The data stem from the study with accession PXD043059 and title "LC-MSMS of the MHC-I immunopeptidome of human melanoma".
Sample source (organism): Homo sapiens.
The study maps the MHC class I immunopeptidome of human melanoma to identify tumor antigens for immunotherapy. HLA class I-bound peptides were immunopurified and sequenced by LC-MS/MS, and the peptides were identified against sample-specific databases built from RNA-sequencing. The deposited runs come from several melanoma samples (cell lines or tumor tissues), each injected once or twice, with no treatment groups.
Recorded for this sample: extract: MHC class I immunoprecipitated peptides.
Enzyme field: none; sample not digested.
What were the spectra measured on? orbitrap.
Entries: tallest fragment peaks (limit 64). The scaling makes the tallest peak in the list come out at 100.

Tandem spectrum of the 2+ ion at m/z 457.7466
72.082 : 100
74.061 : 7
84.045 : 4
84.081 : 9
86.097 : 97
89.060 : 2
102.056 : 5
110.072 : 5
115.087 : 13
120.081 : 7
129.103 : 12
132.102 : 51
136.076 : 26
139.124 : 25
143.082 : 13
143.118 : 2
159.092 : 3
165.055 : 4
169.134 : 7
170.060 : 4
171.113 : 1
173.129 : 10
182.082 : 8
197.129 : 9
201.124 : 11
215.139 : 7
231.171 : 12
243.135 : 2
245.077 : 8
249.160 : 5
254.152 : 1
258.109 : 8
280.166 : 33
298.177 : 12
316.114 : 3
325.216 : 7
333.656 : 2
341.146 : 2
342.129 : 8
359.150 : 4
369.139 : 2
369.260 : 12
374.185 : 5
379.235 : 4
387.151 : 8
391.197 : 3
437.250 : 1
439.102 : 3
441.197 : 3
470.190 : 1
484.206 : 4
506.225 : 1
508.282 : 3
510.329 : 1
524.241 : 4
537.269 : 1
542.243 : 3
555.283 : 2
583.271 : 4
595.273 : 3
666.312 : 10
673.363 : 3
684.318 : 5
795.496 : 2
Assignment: AADEPVTVL
Match confidence: high
Modified residues: none | Calculated mass: 913.4757 Da | Bonds covered: 7 of 8 | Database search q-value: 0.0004 | Source protein: Dystroglycan 1 (DAG1, Q14118) | Species: Homo sapiens | Order not shown by the fragments: none
Explained peaks:
132.102	y1
231.171	y2
143.082	b2
258.109	b3
387.151	b4
484.206	b5
583.271	b6
684.318	b7
510.329	y5-H2O
369.139	b4-H2O
666.312	b7-H2O
115.087	a2
169.134	internal PV-CO
173.129	internal VT-CO
197.129	internal PV
201.124	internal VT
245.077	internal DE
280.166	internal PVT-H2O
298.177	internal PVT
316.114	internal ADE
342.129	internal DEP
441.197	internal DEPV
72.082	imm V
74.061	imm T
84.045	imm E-H2O
86.097	imm L/I
102.056	imm E